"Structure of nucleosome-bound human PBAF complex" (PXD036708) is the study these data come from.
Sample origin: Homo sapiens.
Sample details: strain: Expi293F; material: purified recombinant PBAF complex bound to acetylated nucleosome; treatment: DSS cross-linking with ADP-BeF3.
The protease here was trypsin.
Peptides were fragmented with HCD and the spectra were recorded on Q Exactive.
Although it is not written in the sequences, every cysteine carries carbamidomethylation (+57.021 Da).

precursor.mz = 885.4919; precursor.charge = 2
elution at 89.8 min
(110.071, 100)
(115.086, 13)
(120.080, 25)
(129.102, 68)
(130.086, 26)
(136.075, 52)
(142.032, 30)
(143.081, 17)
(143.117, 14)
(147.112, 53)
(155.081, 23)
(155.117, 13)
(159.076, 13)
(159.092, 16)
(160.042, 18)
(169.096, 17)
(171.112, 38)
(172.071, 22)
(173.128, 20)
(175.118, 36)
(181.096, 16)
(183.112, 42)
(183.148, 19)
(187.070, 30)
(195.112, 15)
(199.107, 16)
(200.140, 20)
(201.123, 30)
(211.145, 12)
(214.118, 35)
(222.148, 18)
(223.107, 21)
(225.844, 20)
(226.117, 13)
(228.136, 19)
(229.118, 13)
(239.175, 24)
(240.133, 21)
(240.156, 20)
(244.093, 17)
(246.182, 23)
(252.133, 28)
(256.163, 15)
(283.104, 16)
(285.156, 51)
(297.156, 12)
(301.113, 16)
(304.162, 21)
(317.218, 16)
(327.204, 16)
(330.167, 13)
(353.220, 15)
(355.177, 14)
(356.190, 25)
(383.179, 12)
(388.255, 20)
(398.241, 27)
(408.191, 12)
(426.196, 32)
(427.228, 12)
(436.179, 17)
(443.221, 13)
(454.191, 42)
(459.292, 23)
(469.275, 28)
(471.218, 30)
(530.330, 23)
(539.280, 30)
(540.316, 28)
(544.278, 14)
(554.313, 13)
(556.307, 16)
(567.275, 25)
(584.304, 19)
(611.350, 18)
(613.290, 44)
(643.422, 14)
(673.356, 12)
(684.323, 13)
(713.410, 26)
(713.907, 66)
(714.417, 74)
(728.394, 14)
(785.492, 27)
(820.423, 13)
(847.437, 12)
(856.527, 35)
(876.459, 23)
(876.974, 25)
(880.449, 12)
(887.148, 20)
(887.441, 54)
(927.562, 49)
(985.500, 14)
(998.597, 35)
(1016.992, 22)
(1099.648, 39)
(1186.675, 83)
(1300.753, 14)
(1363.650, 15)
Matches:
1) IGEGNLSTAAAAALAAAAVK (high, 90%)
Chemical formula: C76H132N22O26
Precursor error: +0.5 ppm
Intensity explained: 36%
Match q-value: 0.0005
Protein's organism: Homo sapiens
Observed mass: 1768.969 Da
Peptide ends: one end was not made by the enzyme
Fragment annotation: 147.11 y1, 246.18 y2, 317.22 y3, 388.26 y4, 459.29 y5, 530.33 y6, 643.42 y7, 785.49 y9, 856.53 y10, 927.56 y11, 998.60 y12, 1099.65 y13, 1186.68 y14, 171.11 b2, 471.22 b5, 584.30 b6, 985.50 b11, 129.10 y1-H2O, 130.09 y1-NH3, 454.19 b5-NH3, 567.28 b6-NH3, 143.12 a2, 556.31 a6, 876.97 p-NH3++, 214.12 int(AAA), 244.09 int(GEG), 283.10 int(EGN-H2O), 285.16 int(GNL), 301.11 int(EGN), 327.20 int(AAAL)